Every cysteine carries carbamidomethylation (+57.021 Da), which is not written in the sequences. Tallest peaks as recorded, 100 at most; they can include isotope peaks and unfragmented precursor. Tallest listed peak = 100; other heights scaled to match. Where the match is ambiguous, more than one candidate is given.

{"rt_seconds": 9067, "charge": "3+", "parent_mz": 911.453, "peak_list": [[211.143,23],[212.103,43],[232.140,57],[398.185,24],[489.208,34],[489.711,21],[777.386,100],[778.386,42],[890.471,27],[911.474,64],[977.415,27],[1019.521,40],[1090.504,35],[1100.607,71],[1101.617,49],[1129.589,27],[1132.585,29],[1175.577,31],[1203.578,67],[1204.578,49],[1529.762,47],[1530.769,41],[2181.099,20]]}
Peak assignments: 211.143 is int LP; 212.103 is int PN; 232.140 is y2; 489.208 is b8++; 489.711 is b8++ iso1; 777.386 is y7; 778.386 is y7 iso1; 890.471 is y8; 977.415 is b8; 1019.521 is y9; 1090.504 is b9; 1132.585 is y10; 1175.577 is a10; 1203.578 is b10; 1204.578 is b10 iso1; 1529.762 is y13; 1530.769 is y13 iso1
Best candidate: M(ox)FRDPENALLPNWLEIPIGYN(deam)GR
Assignment confidence: high, 85%
Molecular formula: C124H186N32O36S
Monoisotopic mass: 2731.3428 Da
Cleavages seen: 8 of 22
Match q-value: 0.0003
Protein match: fumarylacetoacetase (fahA, Q1LF36)

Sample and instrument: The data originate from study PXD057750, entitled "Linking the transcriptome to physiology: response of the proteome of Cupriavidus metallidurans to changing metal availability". The sample comes from Cupriavidus metallidurans CH34. Sample details: medium: Tris-buffered mineral salt medium with sodium gluconate. Proteolysis was carried out with trypsin. Instrument = Orbitrap Exploris 480; fragmentation = HCD.